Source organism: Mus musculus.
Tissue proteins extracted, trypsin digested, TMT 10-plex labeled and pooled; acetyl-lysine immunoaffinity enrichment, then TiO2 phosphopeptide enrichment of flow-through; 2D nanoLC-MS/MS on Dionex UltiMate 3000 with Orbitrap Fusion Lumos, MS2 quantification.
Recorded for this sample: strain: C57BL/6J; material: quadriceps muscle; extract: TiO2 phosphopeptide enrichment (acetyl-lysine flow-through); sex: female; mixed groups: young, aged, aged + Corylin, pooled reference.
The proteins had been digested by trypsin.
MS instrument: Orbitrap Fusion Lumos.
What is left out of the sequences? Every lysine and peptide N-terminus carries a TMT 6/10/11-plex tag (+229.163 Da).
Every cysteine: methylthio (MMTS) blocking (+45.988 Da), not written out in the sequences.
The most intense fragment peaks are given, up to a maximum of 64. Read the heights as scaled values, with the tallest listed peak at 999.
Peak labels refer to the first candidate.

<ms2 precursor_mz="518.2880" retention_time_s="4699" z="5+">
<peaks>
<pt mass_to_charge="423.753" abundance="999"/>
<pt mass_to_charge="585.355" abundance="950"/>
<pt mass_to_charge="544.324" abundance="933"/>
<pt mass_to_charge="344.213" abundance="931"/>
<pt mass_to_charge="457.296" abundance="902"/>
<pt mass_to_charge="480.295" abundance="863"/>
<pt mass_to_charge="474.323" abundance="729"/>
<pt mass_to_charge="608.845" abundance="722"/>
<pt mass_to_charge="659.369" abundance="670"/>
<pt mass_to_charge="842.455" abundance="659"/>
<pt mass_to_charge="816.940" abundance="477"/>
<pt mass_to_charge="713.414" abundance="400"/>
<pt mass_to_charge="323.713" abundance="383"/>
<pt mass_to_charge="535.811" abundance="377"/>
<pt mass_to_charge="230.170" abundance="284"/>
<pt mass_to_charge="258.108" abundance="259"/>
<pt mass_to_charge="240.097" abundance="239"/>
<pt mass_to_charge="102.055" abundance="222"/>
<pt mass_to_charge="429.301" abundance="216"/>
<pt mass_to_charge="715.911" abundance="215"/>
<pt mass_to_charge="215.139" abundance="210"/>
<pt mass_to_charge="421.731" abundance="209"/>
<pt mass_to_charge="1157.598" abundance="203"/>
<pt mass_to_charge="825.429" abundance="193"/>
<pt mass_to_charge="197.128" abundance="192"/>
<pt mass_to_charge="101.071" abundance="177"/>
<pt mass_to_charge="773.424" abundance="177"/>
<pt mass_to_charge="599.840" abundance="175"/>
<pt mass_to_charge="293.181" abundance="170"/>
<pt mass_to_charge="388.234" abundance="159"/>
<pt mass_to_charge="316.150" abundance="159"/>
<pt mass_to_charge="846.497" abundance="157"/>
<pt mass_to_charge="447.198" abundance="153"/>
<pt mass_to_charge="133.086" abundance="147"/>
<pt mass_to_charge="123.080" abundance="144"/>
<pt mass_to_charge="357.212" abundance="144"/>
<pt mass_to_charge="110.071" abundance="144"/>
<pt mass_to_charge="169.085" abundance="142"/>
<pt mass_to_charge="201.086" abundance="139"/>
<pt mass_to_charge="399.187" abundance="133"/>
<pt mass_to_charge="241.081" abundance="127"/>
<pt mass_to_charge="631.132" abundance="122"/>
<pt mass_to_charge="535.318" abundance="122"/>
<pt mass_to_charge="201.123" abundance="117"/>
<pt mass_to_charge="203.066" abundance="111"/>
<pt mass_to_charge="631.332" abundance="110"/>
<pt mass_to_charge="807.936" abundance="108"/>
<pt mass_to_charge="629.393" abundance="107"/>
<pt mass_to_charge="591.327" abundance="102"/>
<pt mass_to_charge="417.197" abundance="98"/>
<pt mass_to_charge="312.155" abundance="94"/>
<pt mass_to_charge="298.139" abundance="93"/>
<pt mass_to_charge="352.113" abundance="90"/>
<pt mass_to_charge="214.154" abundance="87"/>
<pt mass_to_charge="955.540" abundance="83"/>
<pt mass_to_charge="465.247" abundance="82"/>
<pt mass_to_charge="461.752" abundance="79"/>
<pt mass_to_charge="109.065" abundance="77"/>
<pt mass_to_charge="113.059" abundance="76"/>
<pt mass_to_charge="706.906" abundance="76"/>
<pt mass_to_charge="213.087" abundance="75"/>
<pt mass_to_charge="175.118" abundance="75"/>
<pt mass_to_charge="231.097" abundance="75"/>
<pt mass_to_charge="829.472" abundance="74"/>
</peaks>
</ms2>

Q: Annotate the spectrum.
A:
ion	m/z
y1	175.12
y4^2+	323.71
y5^2+	388.23
y6	846.50
y6^2+	423.75
y7^2+	480.30
y8^2+	544.32
y9^2+	608.85
y10^2+	659.37
y11^2+	715.91
y12^2+	773.42
y13^2+	816.94
b1	344.21
b2	457.30
b3	585.36
b4	713.41
b5	842.46
b6	955.54
b8	1157.60
y4-NH3	629.39
y6-NH3	829.47
y8-H2O^2+	535.32
y8-NH3^2+	535.81
y9-H2O^2+	599.84
y11-H2O^2+	706.91
y13-H2O^2+	807.94
b5-NH3	825.43
a2	429.30
int. LT-H2O	197.13
int. AE	201.09
int. IS	201.12
int. SD	203.07
int. TE-H2O	213.09
int. LT	215.14
int. TE	231.10
int. QE-H2O	240.10
int. QE	258.11
int. ISD-H2O	298.14
int. ISD	316.15
int. SDLT	417.20
immonium Q	101.07
immonium E	102.06
whole tag	230.17

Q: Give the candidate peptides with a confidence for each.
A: NLQQEISDLTEQIAEGGKR [very strong]

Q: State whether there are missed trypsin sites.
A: No cut occurred after K18, so the count is 1.

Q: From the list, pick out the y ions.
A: y1, y4, y5, y6, y7, y8, y9, y10, y11, y12 and y13.